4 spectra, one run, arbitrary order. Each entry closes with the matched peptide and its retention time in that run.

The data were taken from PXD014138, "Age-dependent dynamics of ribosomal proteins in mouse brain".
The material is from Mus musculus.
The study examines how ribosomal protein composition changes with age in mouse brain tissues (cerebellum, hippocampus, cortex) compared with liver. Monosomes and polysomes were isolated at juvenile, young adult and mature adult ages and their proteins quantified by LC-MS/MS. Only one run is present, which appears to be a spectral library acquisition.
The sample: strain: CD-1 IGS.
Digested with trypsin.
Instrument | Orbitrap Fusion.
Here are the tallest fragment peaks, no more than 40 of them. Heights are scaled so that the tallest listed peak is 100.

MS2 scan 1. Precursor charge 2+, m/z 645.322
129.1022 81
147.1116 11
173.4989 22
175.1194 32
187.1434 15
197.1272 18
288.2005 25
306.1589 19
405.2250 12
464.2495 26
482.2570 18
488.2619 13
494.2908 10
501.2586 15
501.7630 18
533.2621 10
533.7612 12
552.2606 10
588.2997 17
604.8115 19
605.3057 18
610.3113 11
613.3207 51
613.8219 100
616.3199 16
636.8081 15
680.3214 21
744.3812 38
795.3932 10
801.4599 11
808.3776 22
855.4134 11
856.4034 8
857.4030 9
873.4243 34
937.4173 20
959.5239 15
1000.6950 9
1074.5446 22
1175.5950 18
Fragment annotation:
175.1194	y1 +R
306.1589	y2 +M
405.2250	y3 +V
552.2606	y4 +M[Oxidation]
680.3214	y5 +Q
808.3776	y6 +Q
937.4173	y7 +E
533.2621	y8²⁺ +K
482.2570	b4
610.3113	b5 +Q
488.2619	y4-CH4SO
616.3199	y5-CH4SO
744.3812	y6-CH4SO
873.4243	y7-CH4SO
501.2586	y8-CH4SO²⁺
464.2495	b4-H2O
197.1272	a2
613.3207	precursor-CH4SO²⁺
636.8081	precursor-NH3²⁺
501.7630	y8-CH4SO²⁺ isotope
533.7612	y8²⁺ isotope
Proposed sequence: [Gln->pyro-Glu]-QLKEQQM[Oxidation]VMR
Confidence: almost certain
Eluted at 42.2 min

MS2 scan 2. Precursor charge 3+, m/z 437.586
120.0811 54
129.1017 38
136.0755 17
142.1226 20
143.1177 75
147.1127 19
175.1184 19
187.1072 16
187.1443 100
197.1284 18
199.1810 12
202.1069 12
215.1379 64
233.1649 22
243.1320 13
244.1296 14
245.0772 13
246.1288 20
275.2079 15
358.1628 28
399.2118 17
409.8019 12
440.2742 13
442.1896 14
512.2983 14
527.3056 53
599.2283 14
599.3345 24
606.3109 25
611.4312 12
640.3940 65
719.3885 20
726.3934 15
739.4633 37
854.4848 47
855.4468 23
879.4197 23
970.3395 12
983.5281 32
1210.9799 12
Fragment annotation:
147.1127	y1 +K
440.2742	y3 +HR
527.3056	y4 +S
640.3940	y5 +I
739.4633	y6 +V
854.4848	y7 +D
983.5281	y8 +E
599.3345	y10²⁺ +TL
215.1379	b2 +IT
129.1017	y1-H2O
197.1284	b2-H2O
187.1443	a2
243.1320	int LE
245.0772	int ED
358.1628	int LED
Proposed sequence: ITLEDVISHRK
Confidence: almost certain
Eluted at 51.7 min

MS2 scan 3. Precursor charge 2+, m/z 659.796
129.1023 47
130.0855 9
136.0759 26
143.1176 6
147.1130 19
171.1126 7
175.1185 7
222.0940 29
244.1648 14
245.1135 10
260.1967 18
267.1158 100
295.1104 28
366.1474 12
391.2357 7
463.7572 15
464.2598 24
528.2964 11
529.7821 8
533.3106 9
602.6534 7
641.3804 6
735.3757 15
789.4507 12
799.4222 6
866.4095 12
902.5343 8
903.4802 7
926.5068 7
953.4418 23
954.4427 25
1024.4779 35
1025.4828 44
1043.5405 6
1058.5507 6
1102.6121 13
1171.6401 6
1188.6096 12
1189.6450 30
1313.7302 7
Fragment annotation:
147.1130	y1 +K
260.1967	y2 +I
533.3106	y4 +C[Carbamidomethyl]L
735.3757	y6 +SD
866.4095	y7 +M
953.4418	y8 +S
1024.4779	y9 +A
295.1104	b2 +MY
366.1474	b3 +A
129.1023	y1-H2O
130.0855	y1-NH3
267.1158	a2
136.0759	imm(Y)
954.4427	y8 isotope
1025.4828	y9 isotope
Proposed sequence: MYASMSDC[Carbamidomethyl]LIK
Confidence: almost certain
Eluted at 56.2 min

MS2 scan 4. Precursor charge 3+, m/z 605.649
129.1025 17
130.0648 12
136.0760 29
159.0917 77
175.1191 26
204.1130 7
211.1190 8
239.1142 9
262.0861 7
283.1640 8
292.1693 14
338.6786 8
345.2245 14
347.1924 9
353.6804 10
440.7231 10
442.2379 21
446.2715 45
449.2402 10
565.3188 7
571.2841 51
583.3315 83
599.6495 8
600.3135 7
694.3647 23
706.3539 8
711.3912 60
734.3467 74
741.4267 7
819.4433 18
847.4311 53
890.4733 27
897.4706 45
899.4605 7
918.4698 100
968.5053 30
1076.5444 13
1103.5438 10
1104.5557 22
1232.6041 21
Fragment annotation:
175.1191	y1 +R
345.2245	y3 +GL
446.2715	y4 +T
583.3315	y5 +H
292.1693	y5²⁺
711.3912	y6 +Q
897.4706	y7 +W
449.2402	y7²⁺
968.5053	y8 +A
442.2379	b4
571.2841	b5 +E
734.3467	b6 +Y
847.4311	b7 +L
918.4698	b8 +A
1104.5557	b9 +W
1232.6041	b10 +Q
565.3188	y5-H2O
283.1640	y5-H2O²⁺
694.3647	y6-NH3
347.1924	y6-H2O²⁺
440.7231	y7-NH3²⁺
211.1190	b2-NH3
706.3539	a6
890.4733	a8
599.6495	precursor-H2O³⁺
239.1142	int HT
136.0760	imm(Y)
159.0917	imm(W)
Proposed sequence: ARVDEYLAWQHTGLR
Confidence: almost certain
Eluted at 54.2 min